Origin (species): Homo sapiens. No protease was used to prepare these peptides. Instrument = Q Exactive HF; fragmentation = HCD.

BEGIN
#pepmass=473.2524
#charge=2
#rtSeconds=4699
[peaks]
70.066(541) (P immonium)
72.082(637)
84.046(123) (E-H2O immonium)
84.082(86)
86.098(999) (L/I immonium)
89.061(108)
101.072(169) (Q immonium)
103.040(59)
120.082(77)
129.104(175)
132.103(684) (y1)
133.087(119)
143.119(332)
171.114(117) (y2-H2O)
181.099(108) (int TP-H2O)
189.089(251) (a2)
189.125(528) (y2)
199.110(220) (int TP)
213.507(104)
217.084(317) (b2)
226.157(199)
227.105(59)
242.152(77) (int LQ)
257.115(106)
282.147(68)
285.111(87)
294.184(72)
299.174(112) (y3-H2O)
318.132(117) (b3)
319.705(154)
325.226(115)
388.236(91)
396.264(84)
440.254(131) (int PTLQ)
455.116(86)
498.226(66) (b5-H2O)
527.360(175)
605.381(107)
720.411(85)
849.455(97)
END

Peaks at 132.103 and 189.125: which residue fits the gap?
It works out to 57.022, which fits glycine (G) (residue mass 57.021).

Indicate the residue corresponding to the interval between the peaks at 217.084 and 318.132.
The observed gap, 101.048, agrees with the residue mass of threonine (T), 101.048.

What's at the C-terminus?
Residue: leucine or isoleucine (L/I).

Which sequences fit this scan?
SETPTLQGL
Confidence: confident, 99%